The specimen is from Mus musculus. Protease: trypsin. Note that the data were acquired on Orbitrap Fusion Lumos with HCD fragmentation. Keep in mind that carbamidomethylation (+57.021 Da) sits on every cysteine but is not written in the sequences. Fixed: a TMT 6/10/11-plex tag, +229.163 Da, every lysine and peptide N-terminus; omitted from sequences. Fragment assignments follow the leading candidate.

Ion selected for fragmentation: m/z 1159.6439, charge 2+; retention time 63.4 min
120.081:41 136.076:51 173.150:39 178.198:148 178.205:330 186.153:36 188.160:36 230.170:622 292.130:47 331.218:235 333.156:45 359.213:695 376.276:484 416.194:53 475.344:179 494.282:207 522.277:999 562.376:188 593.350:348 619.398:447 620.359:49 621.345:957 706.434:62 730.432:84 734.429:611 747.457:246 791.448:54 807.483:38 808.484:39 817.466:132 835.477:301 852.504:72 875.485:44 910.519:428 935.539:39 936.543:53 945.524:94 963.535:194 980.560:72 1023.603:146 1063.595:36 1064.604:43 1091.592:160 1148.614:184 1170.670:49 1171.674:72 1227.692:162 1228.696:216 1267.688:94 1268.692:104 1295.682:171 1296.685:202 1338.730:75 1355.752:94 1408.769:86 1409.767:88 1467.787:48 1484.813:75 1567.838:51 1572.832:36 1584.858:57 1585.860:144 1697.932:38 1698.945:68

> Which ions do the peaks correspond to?
y1+ = 376.28; y2+ = 475.34; y3+ = 562.38; y4+ = 619.40; y5+ = 747.46; y6+ = 910.52; y7+ = 1023.60; y8+ = 1170.67; y9+ = 1227.69; y10+ = 1355.75; y12+ = 1584.86; y13+ = 1697.93; b1+ = 359.21; b2+ = 522.28; b3+ = 621.35; b4+ = 734.43; b5+ = 835.48; b6+ = 963.54; b7+ = 1091.59; b8+ = 1148.61; b9+ = 1295.68; b10+ = 1408.77; y5-NH3+ = 730.43; y10-NH3+ = 1338.73; y12-NH3+ = 1567.84; b5-H2O+ = 817.47; b6-H2O+ = 945.52; a1+ = 331.22; a2+ = 494.28; a3+ = 593.35; a4+ = 706.43; a5+ = 807.48; a6+ = 935.54; a7+ = 1063.60; a9+ = 1267.69; internal-YQ = 292.13; internal-QGF = 333.16; imm F = 120.08; imm Y = 136.08; whole tag = 230.17; a5+ 13C = 808.48; a7+ 13C = 1064.60; y9+ 13C = 1228.70; a9+ 13C = 1268.69; b9+ 13C = 1296.69; b10+ 13C = 1409.77; y13+ 13C = 1698.95

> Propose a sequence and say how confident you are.
* EYVLTQQGFIYQGSVK | high

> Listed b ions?
b1, b2, b3, b4, b5, b6, b7, b8, b9 and b10.

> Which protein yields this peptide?
Protein-glutamine gamma-glutamyltransferase 2 (Tgm2, P21981), residues 158 to 173.